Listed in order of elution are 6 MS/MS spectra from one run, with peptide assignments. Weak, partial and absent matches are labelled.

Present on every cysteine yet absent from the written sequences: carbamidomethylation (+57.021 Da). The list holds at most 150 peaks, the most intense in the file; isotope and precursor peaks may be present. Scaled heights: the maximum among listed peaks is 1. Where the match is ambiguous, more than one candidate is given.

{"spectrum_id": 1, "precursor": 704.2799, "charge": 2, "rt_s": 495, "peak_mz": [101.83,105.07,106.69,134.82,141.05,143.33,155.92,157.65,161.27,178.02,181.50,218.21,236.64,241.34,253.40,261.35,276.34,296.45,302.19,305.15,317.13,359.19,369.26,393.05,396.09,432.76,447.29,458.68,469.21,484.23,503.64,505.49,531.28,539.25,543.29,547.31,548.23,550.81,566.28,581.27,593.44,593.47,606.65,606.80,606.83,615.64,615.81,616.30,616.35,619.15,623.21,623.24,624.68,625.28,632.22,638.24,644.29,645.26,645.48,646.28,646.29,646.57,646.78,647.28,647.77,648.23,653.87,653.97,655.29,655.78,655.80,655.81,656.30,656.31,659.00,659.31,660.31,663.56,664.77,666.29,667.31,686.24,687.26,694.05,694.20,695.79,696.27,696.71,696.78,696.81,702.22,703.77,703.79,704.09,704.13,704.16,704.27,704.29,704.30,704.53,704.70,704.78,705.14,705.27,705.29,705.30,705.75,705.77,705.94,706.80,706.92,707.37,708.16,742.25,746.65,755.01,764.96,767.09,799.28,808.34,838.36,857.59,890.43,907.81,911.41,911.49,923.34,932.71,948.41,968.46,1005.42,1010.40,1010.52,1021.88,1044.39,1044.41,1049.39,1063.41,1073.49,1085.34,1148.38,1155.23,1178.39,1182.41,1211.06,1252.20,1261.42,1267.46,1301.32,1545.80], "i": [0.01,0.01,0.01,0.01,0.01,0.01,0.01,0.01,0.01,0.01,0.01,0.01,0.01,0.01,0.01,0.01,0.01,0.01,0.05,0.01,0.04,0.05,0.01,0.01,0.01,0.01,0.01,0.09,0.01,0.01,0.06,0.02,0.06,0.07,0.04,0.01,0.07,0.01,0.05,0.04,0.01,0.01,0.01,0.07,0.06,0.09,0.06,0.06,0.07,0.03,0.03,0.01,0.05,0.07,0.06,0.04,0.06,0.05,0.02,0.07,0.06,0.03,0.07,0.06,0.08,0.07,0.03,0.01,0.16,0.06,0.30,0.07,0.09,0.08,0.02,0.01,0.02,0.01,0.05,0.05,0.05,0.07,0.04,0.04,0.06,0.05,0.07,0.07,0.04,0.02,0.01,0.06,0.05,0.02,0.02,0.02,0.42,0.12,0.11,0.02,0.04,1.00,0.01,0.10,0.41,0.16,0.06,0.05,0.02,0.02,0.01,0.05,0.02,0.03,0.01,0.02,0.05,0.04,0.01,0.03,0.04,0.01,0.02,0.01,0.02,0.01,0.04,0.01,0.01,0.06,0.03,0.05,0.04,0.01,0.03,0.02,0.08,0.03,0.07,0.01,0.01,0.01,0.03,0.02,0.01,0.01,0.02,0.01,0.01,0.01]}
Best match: TKETDS[Phospho]PST[Phospho]PGK - 35%; or TKETDS[Phospho]PS[Phospho]TPGK - 20%; or TKET[Phospho]DSPST[Phospho]PGK - 10%; or TKET[Phospho]DSPS[Phospho]TPGK - 5%; or something else - 30%
The fragments leave the site open.
Precursor neutral mass: 1406.545 Da
Fragment ions, assuming the first:
mz,ion
359.19,b3
644.29,b6-98
655.29,precursor-98^2
666.29,y6
704.27,precursor^2
742.25,b6
1178.39,y10
1261.42,b11

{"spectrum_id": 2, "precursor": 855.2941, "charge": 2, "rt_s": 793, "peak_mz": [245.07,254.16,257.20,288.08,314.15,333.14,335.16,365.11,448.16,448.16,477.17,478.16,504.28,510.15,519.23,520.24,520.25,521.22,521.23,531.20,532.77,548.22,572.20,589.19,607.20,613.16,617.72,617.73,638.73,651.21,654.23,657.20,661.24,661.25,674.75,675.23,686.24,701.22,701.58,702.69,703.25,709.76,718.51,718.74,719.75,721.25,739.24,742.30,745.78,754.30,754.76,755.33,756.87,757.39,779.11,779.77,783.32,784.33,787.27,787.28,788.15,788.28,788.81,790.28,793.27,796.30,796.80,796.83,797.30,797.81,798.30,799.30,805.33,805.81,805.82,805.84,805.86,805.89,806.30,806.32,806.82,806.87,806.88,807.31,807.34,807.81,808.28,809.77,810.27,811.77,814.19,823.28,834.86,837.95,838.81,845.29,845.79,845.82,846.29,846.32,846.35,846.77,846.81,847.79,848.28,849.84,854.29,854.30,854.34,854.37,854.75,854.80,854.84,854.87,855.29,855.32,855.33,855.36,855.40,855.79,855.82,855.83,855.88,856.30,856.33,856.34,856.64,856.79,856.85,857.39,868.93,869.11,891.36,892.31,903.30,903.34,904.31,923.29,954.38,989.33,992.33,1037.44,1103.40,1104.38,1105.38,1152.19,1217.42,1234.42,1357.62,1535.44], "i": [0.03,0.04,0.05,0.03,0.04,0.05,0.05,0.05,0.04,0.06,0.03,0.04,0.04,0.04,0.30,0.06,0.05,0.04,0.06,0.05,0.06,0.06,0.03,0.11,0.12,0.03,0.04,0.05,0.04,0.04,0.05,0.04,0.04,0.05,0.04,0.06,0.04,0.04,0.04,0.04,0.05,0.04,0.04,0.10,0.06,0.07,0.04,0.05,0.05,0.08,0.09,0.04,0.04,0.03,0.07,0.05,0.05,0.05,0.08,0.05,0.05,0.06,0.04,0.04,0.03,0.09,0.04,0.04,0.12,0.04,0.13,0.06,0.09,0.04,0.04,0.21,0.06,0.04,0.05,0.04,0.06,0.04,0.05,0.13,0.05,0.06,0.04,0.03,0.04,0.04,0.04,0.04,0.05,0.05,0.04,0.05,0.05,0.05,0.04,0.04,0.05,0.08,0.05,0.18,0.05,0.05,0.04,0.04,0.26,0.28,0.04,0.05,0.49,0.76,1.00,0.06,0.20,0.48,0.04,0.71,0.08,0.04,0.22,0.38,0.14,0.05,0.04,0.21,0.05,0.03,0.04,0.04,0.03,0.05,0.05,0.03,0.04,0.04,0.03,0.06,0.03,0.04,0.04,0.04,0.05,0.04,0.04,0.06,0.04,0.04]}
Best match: SDASDMNSDTS[Phospho]PSCR - 95%
Precursor neutral mass: 1708.574 Da
Fragment ions:
mz,ion
519.23,y4
520.24,y4+i
589.19,b6-18
607.20,b6
617.72,y10^2
675.23,y11^2
686.24,y5
703.25,b7-18
718.74,y12^2
721.25,b7
787.28,y6
790.28,b8-18
806.30,precursor-98^2
808.28,b8
811.77,y14^2
846.77,precursor-17^2
855.29,precursor^2
891.36,y8-98
923.29,b9
989.33,y8
1103.40,y9
1217.42,y10-17
1234.42,y10
1535.44,b14

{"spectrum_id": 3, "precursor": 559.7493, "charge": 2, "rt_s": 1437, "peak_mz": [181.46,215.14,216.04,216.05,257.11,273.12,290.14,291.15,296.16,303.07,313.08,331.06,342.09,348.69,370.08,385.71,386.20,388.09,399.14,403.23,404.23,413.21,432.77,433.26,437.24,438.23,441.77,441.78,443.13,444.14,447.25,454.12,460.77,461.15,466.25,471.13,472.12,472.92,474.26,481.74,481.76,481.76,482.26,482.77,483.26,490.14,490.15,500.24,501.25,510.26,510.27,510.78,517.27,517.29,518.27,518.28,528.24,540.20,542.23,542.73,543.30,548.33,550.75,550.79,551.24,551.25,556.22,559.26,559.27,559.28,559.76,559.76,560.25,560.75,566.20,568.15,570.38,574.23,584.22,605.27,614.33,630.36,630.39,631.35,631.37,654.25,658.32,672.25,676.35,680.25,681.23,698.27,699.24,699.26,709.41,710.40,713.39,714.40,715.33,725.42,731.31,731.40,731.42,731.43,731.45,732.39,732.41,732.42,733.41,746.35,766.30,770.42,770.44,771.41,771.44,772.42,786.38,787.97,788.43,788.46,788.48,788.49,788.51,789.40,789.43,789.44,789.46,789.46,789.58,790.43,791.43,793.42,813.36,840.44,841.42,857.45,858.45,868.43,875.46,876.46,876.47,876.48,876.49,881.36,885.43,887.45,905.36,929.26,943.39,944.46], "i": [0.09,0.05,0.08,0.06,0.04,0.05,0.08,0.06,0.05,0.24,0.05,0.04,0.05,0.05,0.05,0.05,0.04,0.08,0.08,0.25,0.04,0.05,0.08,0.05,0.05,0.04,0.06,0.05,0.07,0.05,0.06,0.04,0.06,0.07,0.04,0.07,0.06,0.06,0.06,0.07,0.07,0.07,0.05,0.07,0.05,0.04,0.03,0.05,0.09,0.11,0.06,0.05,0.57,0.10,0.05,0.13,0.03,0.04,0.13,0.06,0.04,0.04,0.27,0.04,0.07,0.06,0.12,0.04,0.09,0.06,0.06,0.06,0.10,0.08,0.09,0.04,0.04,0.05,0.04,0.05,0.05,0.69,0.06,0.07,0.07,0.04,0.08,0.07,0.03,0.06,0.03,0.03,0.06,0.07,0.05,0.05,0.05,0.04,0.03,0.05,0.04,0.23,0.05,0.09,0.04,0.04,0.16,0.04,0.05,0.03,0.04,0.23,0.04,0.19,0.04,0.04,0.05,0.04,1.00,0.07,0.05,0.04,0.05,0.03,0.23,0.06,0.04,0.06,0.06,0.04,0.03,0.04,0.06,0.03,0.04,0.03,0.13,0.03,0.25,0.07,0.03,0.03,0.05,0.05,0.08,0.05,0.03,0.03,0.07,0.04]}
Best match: Y[Phospho]SGTLNLDR - 99%
Precursor neutral mass: 1117.484 Da
Fragment ions:
mz,ion
216.04,a1
273.12,y2-17
290.14,y2
303.07,a2
331.06,b2
370.08,b3-18
385.71,y7-18^2
386.20,y3-17
388.09,b3
403.23,y3
404.23,y3+i
438.23,y8^2
471.13,b4-18
500.24,y4-17
517.27,y4
518.28,y4+i
550.75,precursor-18^2
551.24,precursor-17^2
551.25,precursor-18^2+i
584.22,b5-18
630.36,y5
698.27,b6-18
699.24,b6-17
713.39,y6-18
714.40,y6-18+i
731.40,y6
770.42,y7-18
771.41,y7-17
772.42,y7-17+i
788.43,y7
857.45,y8-18
858.45,y8-17
875.46,y8
876.46,y8+i
876.47,y8+i

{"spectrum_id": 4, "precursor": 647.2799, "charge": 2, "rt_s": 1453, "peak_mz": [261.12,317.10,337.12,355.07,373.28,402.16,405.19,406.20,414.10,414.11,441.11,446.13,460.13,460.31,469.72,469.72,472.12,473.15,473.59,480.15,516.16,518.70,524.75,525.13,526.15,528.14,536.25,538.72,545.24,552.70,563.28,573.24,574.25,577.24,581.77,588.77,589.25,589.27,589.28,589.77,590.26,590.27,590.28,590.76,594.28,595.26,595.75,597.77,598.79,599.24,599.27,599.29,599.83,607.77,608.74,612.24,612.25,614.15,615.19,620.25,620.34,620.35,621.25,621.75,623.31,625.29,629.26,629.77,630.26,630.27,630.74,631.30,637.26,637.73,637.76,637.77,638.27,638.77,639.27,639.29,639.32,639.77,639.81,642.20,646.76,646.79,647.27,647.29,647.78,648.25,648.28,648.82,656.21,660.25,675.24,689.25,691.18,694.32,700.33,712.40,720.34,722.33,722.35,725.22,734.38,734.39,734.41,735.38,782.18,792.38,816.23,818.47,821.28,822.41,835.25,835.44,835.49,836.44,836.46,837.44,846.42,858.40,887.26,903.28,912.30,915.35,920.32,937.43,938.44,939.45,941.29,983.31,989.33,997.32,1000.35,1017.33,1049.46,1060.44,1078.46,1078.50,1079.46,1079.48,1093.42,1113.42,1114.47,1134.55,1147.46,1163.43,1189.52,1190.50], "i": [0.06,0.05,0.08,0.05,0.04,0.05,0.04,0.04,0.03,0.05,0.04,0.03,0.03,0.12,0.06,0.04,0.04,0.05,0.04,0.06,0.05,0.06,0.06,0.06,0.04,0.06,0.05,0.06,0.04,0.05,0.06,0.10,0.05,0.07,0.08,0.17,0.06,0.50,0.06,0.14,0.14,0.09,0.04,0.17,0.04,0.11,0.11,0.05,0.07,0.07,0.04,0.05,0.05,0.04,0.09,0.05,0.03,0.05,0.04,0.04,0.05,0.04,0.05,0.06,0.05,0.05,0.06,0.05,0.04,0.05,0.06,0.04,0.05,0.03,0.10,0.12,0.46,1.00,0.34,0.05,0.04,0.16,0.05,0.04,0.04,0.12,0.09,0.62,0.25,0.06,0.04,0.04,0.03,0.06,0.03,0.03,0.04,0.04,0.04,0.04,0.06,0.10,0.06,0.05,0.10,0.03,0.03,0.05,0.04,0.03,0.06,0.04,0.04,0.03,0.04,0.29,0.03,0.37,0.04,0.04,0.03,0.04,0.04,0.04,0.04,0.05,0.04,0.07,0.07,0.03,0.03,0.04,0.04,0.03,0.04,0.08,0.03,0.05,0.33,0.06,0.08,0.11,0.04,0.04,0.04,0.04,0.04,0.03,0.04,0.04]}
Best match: NTY[Phospho]TNCSLIK - 98%
Precursor neutral mass: 1292.545 Da
Fragment ions:
mz,ion
373.28,y3
441.11,b3-18
446.13,TY[Phospho]T internal
460.31,y4
590.26,y9^2
590.76,y9^2+i
620.35,y5
638.27,precursor-18^2
638.77,precursor-17^2
639.27,precursor-17^2+i
639.77,precursor-17^2+2i
656.21,b5-18
734.38,y6
735.38,y6+i
816.23,b6-18
835.44,y7
903.28,b7-18
1017.33,b8-17
1060.44,y8-18
1078.46,y8
1079.46,y8+i
1147.46,b9

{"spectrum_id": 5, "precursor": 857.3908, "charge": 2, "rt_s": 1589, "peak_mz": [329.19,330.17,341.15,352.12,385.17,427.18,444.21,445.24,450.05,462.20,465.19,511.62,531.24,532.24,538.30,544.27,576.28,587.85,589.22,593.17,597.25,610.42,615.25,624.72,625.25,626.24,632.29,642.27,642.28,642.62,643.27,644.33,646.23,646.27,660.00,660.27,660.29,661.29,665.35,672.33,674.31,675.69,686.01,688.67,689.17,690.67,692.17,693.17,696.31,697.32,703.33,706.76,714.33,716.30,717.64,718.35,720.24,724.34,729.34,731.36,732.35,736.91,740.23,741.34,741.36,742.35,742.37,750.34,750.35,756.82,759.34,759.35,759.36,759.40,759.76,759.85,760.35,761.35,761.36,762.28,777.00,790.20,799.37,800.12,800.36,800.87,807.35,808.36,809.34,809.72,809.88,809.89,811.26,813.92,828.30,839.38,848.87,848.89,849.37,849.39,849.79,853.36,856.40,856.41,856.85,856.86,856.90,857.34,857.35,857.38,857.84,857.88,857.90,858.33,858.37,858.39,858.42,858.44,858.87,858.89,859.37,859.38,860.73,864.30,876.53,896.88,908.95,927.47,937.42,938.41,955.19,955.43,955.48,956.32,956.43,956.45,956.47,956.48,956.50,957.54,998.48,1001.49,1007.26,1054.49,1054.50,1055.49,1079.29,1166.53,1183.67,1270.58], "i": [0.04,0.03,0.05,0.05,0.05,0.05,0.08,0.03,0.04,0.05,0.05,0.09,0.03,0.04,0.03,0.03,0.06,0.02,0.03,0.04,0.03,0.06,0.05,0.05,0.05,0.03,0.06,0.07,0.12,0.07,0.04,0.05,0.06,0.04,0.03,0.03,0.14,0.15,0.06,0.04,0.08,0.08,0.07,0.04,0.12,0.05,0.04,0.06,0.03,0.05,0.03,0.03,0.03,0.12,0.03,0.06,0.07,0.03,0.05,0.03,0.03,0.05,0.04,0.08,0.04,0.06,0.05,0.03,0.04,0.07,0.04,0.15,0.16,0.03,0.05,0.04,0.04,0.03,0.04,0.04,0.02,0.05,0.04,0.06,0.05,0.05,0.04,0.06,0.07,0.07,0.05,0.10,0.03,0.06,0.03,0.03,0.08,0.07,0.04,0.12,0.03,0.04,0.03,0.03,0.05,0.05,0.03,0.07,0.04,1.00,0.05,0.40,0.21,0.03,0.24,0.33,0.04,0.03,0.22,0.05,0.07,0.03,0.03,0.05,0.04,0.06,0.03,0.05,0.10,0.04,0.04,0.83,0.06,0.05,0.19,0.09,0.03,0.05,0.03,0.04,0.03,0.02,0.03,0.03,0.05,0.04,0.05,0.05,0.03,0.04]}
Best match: NTLDSEVPAAY[Phospho]QTPK - 85%; or something else - 15%
Precursor neutral mass: 1712.767 Da
Fragment ions:
mz,ion
330.17,TLD internal
427.18,b4-17
444.21,b4
531.24,b5
632.29,a6
642.27,b6-18
643.27,b6-18+i
660.29,b6
716.30,y5
731.36,a7
741.34,b7-18
742.35,b7-18+i
759.35,b7
800.36,y14^2
839.38,b8-17
848.87,precursor-17^2
849.37,precursor-17^2+i
937.42,y8-18
938.41,y8-18+i
955.43,y8
956.43,y8+i
998.48,b10
1054.50,y9
1166.53,y10-17
1270.58,y11

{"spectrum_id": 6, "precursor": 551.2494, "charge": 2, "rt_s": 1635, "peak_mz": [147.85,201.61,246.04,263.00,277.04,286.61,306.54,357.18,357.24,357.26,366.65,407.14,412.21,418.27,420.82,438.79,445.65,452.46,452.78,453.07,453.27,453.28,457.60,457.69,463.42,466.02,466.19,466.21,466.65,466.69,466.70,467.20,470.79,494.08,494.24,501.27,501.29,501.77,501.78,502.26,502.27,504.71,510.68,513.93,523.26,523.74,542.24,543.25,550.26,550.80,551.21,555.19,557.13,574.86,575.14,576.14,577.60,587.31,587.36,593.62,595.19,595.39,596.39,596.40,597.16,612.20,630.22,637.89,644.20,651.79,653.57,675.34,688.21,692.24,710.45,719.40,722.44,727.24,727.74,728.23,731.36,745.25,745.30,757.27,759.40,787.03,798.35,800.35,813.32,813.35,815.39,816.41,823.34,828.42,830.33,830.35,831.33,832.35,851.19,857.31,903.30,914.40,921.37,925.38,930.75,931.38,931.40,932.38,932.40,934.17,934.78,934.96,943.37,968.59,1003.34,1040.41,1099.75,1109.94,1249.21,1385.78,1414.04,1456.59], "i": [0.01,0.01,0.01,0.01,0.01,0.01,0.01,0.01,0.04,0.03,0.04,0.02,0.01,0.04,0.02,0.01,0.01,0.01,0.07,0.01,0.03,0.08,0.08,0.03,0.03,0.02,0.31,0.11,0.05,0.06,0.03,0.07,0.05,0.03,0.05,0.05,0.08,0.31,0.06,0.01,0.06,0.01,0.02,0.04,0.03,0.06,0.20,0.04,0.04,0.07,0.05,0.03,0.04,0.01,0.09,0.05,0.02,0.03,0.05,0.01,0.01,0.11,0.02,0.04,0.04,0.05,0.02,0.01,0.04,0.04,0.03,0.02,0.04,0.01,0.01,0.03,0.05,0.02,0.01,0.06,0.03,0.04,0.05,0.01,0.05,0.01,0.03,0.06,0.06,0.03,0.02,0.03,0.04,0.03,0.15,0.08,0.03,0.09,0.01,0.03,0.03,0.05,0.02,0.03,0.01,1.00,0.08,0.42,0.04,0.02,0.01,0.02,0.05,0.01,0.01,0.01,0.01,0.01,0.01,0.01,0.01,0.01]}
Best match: GITY[Phospho]DDPIK - 99%
Precursor neutral mass: 1100.484 Da
Fragment ions:
mz,ion
357.24,y3
457.69,y7-17^2
466.19,y7^2
466.69,y7^2+i
542.24,precursor-18^2
575.14,TY[Phospho]DD internal
576.14,TY[Phospho]DD internal+i
587.31,y5
612.20,b5-18
630.22,b5
727.24,b6-18
745.25,b6
813.32,y6-17
830.33,y6
831.33,y6+i
931.38,y7
932.38,y7+i

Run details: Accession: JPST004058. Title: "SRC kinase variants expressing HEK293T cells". Species sampled: Homo sapiens. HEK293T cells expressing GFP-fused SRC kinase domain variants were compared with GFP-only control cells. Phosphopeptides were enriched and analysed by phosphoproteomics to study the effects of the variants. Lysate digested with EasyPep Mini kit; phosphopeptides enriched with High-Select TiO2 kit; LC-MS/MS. Digestion: trypsin.